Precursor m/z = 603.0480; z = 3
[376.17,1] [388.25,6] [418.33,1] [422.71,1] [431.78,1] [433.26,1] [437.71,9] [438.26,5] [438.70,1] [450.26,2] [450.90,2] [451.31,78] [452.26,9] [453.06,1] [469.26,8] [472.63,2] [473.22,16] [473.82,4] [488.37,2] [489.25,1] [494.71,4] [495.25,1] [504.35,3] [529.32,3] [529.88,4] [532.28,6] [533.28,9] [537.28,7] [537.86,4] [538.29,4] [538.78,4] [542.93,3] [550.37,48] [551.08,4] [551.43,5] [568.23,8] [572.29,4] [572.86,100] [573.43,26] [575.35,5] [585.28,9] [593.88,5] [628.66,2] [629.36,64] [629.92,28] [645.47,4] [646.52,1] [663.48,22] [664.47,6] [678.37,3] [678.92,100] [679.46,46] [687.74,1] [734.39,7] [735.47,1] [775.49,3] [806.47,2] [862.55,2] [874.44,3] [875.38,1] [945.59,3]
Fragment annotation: 451.31 -> y1 | 550.37 -> y2 | 663.48 -> y3 | 734.39 -> y4 | 862.55 -> y5 | 775.49 -> b6 | 388.25 -> b6^2 | 874.44 -> b7 | 437.71 -> b7^2 | 945.59 -> b8 | 473.22 -> b8^2 | 572.86 -> b10^2 | 629.36 -> b11^2 | 678.92 -> b12^2 | 533.28 -> y2-17 | 645.47 -> y3-18 | 452.26 -> y1 13C | 646.52 -> y3-18 13C | 664.47 -> y3 13C | 735.47 -> y4 13C | 875.38 -> b7 13C
Peptide call: (tmtpro)-ISAAGAVAQALVK(tmtpro)
P(correct): 99%
Other contenders: none found
Bond coverage: 7 of 12 | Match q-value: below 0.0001 | From protein: DUF3592 domain-containing protein (KY5_1948c, A0A291Q630) | Order taken from the database: I1-A6

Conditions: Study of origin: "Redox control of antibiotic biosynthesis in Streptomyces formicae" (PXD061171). Source species: Streptomyces formicae. Digested with trypsin. Instrument: Orbitrap Eclipse (fragmentation by CID). Fragment masses are of low resolution, good to about 0.5 m/z.